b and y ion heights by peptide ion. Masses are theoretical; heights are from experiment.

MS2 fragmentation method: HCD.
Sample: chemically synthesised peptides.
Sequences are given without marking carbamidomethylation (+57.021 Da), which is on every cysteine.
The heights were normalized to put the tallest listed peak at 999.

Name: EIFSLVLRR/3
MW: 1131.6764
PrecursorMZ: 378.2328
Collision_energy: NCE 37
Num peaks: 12
175.119 839 y1
222.656 40 y3++
243.134 20 b2
272.190 160 y4++
328.732 290 y5++
331.220 40 y2
372.248 999 y6++
444.304 140 y3
445.782 549 y7++
543.373 150 y4
656.457 50 y5
743.489 60 y6

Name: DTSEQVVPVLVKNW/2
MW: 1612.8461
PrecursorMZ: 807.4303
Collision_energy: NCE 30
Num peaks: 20
205.097 30 y1
217.082 230 b2
304.114 20 b3
319.140 210 y2
428.258 30 y7++
433.157 120 b4
447.235 639 y3
546.303 210 y4
561.215 230 b5
659.388 180 y5
660.284 490 b6
758.456 20 y6
759.352 210 b7
855.509 999 y7
954.577 280 y8
1053.646 80 y9
1068.557 30 b10
1167.626 20 b11
1181.704 70 y10
1310.747 20 y11

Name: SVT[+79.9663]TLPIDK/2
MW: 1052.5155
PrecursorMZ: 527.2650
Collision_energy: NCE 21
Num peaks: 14
147.113 70 y1
187.108 659 b2
262.140 100 y2
368.122 150 b3
375.224 10 y3
469.169 90 b4
472.277 689 y4
483.749 80 y8++
582.253 90 b5
585.361 260 y5
686.408 290 y6
792.390 20 b7
867.422 999 y7
907.417 30 b8

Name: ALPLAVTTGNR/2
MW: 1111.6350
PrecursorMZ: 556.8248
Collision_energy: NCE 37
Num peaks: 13
175.119 110 y1
185.128 120 b2
282.181 410 b3
289.162 10 y2
346.183 60 y3
447.231 110 y4
464.764 90 y9++
466.302 10 b5
548.279 450 y5
647.347 400 y6
718.384 999 y7
831.468 340 y8
928.521 270 y9

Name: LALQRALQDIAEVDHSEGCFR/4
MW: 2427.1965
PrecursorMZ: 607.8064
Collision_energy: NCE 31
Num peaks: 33
175.119 74 y1
185.128 530 b2
298.213 37 b3
322.187 12 y2
327.208 37 b6++
446.690 271 y7++
447.780 25 b8++
482.218 12 y3
504.204 148 y8++
505.293 136 b9++
539.240 148 y4
553.738 185 y9++
582.372 74 b5
597.354 37 b11++
618.259 160 y10++
653.409 136 b6
653.778 592 y11++
668.282 160 y5
710.320 197 y12++
711.004 296 y18+++
748.699 999 y19+++
755.314 370 y6
767.833 259 y13++
772.378 654 y20+++
831.862 49 y14++
892.373 185 y7
894.552 25 b8
923.923 12 y16++
1007.400 222 y8
1009.579 185 b9
1106.468 74 y9
1235.511 37 y10
1306.548 37 y11

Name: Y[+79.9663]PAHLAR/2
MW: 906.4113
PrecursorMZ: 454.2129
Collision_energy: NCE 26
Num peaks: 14
175.119 140 y1
246.156 170 y2
248.653 140 y4++
284.172 230 y5++
332.698 999 y6++
341.090 220 b2
359.240 340 y3
412.127 70 b3
496.299 529 y4
549.186 140 b4
567.336 430 y5
662.270 60 b5
664.389 100 y6
733.307 80 b6

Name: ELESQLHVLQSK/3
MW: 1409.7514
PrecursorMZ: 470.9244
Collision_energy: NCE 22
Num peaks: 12
234.145 20 y2
243.134 40 b2
356.211 60 y6++
362.203 10 y3
412.753 180 y7++
475.287 30 y4
476.782 130 y8++
520.298 999 y9++
574.356 30 y5
584.820 679 y10++
641.362 20 y11++
711.415 20 y6

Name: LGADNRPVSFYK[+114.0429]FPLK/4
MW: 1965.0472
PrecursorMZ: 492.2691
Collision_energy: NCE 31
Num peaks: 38
147.113 390 y1
171.113 320 b2
179.128 20 y3++
242.150 80 b3
252.663 30 y4++
260.197 190 y2
314.164 20 b6++
357.177 70 b4
357.250 999 y3
362.690 10 b7++
373.732 50 y5++
412.225 50 b8++
455.263 170 y6++
499.286 20 y11+++
504.318 969 y4
528.797 40 y7++
529.275 90 b10++
537.276 30 b13+++
572.313 20 y8++
575.642 30 y13+++
599.321 90 y14+++
610.807 50 b11++
618.328 120 y15+++
627.321 60 b6
724.374 20 b7
731.875 20 b12++
746.456 579 y5
748.425 110 y11++
805.446 210 y12++
823.442 60 b8
853.936 50 b14++
862.960 430 y13++
898.478 60 y14++
909.519 370 y6
1056.588 90 y7
1057.542 180 b10
1143.620 70 y8
1220.606 40 b11